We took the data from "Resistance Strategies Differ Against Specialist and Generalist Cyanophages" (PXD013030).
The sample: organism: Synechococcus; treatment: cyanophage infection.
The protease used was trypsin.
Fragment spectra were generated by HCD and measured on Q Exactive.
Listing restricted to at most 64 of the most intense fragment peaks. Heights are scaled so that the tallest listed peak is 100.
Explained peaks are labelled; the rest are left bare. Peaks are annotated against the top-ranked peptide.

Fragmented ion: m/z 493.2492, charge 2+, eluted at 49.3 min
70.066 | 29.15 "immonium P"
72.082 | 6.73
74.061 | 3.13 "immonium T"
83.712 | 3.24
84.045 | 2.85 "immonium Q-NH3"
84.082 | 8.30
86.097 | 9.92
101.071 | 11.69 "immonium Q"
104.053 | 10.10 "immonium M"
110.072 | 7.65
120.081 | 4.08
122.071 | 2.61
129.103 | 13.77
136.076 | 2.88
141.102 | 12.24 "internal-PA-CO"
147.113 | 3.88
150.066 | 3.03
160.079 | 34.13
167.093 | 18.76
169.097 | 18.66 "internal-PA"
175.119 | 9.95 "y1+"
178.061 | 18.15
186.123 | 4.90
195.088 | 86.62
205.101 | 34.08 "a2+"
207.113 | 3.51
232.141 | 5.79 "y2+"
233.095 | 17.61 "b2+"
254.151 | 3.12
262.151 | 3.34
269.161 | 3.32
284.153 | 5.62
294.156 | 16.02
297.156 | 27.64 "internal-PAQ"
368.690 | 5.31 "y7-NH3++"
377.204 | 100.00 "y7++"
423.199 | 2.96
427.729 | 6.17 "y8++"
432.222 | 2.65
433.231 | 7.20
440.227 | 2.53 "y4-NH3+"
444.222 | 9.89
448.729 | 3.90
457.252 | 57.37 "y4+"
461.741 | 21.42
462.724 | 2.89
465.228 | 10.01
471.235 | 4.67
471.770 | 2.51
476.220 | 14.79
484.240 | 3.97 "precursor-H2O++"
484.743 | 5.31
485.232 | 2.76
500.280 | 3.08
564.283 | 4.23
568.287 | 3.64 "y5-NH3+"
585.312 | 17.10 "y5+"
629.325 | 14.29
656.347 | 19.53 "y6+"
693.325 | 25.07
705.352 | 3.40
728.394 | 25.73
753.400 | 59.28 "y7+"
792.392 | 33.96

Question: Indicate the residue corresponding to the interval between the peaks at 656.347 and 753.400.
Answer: Here the gap is 97.053, a match for proline (P) with its residue mass of 97.053.

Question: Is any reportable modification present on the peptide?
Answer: No.

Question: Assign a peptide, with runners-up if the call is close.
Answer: MTPAQPQGR - 0.99